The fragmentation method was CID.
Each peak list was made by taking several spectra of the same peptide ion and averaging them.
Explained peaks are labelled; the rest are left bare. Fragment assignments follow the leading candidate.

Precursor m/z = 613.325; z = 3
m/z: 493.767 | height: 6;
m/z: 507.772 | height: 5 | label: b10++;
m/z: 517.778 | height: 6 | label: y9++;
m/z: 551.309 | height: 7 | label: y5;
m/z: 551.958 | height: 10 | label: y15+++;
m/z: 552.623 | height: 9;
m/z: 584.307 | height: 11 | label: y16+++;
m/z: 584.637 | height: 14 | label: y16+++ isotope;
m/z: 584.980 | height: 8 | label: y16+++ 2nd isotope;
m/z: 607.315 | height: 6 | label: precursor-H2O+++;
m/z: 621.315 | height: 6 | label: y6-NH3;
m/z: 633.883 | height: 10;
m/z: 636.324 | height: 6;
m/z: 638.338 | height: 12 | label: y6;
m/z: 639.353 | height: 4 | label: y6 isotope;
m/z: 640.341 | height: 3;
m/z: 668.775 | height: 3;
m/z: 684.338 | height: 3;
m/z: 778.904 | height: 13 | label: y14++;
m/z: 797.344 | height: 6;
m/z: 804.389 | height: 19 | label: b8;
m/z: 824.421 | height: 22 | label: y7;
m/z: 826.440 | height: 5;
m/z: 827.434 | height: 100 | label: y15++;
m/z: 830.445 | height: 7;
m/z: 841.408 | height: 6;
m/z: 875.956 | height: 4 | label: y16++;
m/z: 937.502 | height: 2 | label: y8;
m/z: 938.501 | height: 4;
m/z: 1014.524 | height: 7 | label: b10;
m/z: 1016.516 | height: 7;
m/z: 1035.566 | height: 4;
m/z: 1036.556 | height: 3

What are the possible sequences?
{"SPPPRPGDPLWSAGYLK": 0.99}